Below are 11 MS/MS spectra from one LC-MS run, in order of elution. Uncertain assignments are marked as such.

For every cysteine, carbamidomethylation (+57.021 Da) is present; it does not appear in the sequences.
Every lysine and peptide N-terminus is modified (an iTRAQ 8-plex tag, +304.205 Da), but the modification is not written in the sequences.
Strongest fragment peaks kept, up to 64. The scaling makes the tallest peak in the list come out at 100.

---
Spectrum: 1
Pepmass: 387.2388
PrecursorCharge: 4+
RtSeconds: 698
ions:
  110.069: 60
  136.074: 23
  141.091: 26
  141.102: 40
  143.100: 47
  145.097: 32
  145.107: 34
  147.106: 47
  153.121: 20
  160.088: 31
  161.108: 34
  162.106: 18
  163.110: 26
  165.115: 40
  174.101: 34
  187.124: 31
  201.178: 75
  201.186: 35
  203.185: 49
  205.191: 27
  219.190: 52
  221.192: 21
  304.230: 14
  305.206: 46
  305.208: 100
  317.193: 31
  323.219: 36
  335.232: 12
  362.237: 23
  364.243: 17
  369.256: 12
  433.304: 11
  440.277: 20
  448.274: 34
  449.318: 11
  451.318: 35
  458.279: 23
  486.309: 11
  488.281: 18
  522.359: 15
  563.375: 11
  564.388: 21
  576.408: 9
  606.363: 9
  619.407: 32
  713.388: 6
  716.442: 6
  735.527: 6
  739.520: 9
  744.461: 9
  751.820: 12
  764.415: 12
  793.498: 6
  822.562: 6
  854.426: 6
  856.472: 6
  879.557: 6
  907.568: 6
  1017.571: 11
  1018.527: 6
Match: unknown

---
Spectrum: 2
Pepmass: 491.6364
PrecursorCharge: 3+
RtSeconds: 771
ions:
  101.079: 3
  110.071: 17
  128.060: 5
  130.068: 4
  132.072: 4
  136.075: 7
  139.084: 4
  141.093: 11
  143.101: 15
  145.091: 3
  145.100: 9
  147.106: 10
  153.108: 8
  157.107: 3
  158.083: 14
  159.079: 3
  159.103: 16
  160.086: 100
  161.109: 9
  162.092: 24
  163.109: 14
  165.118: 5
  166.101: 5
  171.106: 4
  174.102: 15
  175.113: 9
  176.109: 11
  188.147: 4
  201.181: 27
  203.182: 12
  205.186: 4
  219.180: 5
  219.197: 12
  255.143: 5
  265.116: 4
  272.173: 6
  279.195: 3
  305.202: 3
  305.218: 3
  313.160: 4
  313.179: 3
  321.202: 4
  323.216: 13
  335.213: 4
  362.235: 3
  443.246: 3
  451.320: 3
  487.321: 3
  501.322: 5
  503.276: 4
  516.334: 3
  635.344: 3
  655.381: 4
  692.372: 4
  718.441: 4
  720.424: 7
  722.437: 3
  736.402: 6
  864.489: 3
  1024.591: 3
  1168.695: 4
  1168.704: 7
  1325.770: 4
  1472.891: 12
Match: unknown

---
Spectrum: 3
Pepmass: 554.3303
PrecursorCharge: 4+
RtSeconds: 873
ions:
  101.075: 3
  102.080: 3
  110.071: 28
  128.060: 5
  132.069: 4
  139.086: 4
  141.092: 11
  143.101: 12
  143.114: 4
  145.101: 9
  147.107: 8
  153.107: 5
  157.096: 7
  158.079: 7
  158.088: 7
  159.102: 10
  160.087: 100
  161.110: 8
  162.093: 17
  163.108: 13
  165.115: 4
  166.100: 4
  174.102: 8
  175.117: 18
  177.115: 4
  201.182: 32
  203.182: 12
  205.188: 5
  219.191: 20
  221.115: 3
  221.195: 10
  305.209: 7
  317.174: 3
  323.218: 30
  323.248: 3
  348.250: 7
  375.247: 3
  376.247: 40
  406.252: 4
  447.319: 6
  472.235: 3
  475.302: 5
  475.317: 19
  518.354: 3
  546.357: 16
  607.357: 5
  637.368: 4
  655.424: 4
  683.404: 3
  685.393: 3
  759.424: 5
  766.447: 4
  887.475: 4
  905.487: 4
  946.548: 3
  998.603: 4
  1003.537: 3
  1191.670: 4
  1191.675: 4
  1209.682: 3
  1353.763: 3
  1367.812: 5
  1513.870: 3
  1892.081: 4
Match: none found

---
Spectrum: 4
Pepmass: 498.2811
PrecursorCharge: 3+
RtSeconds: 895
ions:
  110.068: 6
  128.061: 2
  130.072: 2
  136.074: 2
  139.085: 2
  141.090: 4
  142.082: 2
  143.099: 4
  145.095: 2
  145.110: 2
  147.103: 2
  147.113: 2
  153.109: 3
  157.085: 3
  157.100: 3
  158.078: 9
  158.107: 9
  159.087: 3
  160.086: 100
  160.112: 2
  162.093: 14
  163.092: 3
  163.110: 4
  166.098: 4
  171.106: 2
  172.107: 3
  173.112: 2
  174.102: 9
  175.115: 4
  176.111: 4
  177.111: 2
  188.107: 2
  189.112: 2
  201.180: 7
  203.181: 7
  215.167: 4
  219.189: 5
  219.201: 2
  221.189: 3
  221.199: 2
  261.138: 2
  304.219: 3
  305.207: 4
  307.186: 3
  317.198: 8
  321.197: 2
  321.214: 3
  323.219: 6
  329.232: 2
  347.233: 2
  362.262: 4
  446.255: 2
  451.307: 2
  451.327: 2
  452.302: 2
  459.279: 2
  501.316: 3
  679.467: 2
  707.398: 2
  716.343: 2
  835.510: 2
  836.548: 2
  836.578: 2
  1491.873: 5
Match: none found

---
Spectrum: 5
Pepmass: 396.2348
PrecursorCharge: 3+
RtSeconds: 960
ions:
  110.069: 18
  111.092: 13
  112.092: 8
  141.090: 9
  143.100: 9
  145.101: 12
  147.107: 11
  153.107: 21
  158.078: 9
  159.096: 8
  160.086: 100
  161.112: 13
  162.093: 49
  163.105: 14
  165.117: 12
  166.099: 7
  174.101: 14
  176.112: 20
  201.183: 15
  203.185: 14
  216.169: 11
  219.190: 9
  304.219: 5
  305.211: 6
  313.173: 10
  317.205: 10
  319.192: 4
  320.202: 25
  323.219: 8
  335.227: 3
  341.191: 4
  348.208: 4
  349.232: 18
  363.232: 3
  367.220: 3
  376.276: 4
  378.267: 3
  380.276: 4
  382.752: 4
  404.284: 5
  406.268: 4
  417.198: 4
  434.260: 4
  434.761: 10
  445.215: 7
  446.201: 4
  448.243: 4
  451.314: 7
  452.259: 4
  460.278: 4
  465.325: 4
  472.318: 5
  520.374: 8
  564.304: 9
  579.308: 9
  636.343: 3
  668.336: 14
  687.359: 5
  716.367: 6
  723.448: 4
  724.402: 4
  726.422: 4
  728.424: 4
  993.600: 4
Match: unassigned

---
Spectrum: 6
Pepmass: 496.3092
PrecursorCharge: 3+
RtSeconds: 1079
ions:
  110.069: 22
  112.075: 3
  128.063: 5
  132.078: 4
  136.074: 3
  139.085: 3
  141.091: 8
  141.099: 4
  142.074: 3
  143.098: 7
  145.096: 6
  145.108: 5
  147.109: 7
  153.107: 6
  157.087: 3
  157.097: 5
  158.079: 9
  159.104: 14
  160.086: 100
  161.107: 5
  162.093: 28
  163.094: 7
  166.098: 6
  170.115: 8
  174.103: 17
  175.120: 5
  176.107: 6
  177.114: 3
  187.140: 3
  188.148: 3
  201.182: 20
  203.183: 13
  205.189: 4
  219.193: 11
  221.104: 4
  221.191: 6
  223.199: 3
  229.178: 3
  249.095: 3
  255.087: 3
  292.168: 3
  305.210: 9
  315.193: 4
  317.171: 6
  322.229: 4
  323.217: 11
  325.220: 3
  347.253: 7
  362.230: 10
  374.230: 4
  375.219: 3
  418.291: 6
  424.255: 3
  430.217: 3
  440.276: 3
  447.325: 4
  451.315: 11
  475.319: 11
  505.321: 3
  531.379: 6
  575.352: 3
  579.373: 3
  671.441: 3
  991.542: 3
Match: GIPVVEHK
Estimated probability: 0.25
Other contenders: none in contention
Fragment assignments: y1 = 451.315, b1 = 362.230, b2 = 475.319, b4 = 671.441, a2 = 447.325, imm. H = 110.069, tag ion = 305.210

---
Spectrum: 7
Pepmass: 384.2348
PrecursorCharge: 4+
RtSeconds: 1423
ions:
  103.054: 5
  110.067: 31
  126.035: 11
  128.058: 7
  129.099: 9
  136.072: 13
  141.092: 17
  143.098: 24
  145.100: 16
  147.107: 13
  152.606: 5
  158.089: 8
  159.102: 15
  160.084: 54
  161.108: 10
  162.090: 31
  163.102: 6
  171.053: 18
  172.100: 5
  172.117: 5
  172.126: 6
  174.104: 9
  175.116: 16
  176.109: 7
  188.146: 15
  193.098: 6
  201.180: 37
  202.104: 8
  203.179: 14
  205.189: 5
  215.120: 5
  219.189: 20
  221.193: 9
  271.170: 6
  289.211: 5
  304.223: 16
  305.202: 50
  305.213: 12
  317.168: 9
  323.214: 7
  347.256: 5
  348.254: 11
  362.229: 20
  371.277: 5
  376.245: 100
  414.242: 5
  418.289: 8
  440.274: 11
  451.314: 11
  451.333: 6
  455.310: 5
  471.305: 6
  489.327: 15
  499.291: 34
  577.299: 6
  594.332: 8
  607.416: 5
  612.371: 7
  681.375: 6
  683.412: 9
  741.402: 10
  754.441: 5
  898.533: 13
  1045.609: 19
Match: AIFAGYKR
Estimated probability: 0.65
Other contenders: none in contention
Fragment assignments: y1 = 175.116, y2 = 607.416, y5 = 898.533, y6 = 1045.609, b1 = 376.245, b2 = 489.327, y1-NH3 = 158.089, a1 = 348.254, imm. Y = 136.072

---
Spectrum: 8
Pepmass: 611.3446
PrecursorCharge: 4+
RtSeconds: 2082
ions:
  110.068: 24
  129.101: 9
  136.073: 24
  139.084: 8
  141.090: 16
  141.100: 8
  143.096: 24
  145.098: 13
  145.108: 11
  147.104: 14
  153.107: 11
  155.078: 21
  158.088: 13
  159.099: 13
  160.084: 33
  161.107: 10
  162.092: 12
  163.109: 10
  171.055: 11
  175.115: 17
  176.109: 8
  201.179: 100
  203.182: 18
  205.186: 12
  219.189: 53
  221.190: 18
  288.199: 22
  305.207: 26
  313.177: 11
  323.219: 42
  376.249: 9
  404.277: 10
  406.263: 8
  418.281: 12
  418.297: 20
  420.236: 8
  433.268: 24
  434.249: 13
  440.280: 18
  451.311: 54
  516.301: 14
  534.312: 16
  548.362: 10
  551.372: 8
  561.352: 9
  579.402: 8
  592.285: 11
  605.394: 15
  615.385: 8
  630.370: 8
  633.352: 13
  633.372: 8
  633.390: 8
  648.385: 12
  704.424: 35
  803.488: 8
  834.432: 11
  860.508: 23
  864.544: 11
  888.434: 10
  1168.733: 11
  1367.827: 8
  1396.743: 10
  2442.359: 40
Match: unassigned

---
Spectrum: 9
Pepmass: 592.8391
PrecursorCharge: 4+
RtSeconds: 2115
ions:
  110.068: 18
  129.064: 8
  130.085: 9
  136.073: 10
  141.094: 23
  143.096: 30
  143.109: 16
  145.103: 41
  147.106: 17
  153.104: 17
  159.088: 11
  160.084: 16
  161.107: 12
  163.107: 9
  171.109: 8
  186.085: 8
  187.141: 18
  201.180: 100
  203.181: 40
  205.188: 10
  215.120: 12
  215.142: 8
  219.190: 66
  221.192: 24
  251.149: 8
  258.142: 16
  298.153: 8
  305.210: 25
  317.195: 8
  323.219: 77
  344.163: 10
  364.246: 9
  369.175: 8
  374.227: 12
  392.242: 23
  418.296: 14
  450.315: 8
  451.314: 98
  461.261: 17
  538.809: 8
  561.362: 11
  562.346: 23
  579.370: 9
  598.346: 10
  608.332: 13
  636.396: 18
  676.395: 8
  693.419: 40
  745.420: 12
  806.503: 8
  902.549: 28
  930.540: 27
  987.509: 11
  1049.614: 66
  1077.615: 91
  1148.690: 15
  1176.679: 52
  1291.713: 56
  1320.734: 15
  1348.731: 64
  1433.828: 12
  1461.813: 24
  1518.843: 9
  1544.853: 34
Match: unidentified

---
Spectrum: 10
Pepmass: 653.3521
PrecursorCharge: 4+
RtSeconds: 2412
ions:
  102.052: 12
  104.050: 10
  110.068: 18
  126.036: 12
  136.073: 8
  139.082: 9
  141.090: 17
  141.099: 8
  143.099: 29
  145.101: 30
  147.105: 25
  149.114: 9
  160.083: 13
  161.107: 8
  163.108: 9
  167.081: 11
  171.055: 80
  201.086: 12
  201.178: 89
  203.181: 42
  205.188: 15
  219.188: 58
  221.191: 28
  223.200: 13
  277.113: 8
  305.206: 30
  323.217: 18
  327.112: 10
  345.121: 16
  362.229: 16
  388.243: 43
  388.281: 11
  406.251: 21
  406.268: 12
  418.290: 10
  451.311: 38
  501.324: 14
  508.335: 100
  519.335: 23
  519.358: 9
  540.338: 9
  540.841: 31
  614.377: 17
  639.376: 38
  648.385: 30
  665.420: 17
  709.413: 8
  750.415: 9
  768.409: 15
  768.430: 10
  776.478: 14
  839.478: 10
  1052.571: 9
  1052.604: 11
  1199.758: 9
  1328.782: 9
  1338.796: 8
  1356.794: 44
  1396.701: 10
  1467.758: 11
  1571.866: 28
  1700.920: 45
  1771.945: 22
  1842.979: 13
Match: no peptide assigned

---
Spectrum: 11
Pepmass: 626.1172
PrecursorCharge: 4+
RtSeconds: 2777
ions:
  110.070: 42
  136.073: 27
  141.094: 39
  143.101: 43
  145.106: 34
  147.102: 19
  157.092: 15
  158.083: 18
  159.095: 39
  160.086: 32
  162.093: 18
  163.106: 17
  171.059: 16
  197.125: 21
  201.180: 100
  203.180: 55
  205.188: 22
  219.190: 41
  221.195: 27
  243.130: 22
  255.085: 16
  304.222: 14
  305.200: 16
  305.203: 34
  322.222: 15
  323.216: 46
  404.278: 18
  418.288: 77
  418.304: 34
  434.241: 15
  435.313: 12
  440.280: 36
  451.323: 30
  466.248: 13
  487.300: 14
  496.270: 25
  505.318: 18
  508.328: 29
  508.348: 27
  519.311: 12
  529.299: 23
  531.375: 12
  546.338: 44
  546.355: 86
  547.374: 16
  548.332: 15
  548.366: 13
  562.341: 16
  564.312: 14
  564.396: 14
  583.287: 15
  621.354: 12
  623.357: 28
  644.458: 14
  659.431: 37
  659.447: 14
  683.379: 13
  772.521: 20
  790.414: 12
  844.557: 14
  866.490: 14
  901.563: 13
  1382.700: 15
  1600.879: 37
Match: LQLLEPFDKWDGK
Estimated probability: 0.80
Other contenders: none in contention
Fragment assignments: y1 = 451.323, y2 = 508.348, y3 = 623.357, y8 = 1600.879, b1 = 418.304, b2 = 546.355, b3 = 659.447, b4 = 772.521, b5 = 901.563

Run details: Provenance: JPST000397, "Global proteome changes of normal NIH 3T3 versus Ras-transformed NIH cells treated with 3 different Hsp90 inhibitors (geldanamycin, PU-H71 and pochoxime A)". Sample origin: Mus musculus. Cell pellets after 24 h inhibitor or DMSO treatment; tryptic digestion, iTRAQ 8-plex labelling, peptide fractionation, LC-MS/MS on TripleTOF 5600, quantification with ProteinPilot. Sample conditions: material: cultured fibroblast cells; time: 24 h treatment; medium: DMEM with 10% fetal bovine serum; mixed in run: normal NIH-3T3 and Ras-transformed NIH-3T3 cells treated with vehicle (DMSO), geldanamycin, PU-H71 or pochoxime A. Protease used: trypsin. MS/MS acquired on TripleTOF 5600.